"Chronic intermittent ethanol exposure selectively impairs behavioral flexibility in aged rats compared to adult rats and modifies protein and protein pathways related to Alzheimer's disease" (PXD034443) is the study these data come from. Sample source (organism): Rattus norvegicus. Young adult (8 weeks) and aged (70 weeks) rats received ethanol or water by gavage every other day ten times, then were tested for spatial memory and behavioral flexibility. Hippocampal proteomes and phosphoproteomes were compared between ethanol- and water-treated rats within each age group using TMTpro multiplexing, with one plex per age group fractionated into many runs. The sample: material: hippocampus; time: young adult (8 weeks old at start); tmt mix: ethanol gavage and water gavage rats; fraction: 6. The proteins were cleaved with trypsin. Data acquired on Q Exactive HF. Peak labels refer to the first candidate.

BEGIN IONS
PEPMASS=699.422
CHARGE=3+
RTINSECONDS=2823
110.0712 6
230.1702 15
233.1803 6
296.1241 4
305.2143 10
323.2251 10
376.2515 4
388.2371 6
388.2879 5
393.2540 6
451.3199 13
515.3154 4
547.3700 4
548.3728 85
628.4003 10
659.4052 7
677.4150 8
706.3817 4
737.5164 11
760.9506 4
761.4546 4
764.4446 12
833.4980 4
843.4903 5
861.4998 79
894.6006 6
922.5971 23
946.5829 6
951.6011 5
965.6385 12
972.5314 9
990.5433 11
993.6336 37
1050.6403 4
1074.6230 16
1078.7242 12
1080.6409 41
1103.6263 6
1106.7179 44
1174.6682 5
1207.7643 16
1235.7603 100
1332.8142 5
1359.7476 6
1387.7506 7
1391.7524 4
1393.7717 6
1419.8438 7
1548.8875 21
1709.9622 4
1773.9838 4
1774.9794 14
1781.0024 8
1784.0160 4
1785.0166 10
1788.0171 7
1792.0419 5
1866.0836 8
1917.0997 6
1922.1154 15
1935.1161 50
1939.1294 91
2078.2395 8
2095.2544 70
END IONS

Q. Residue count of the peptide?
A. It has 11 residues.

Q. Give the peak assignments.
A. b6 1235.7603; y2 548.3728; y5 861.4998; b5 1106.7179; b4 993.6336; b3 922.5971; b9 1548.8875; a6 1207.7643; y1 451.3199; a4 965.6385; a5 1078.7242; y4 764.4446; y6 990.5433; b1 737.5164; tag ion 305.2143; y6-H2O 972.5314; y3 677.4150; b8 1419.8438; y3-H2O 659.4052; a3 894.6006; y7 1103.6263; y10 1359.7476; y8 1174.6682; b7 1332.8142; y5-H2O 843.4903

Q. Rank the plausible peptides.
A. [+304.2071]-K[+304.2071]GQALEPSEPK[+304.2071] (very strong)

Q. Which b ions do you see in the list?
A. b1, b3, b4, b5, b6, b7, b8 and b9.

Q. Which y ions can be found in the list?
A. y1, y2, y3, y4, y5, y6, y7, y8 and y10.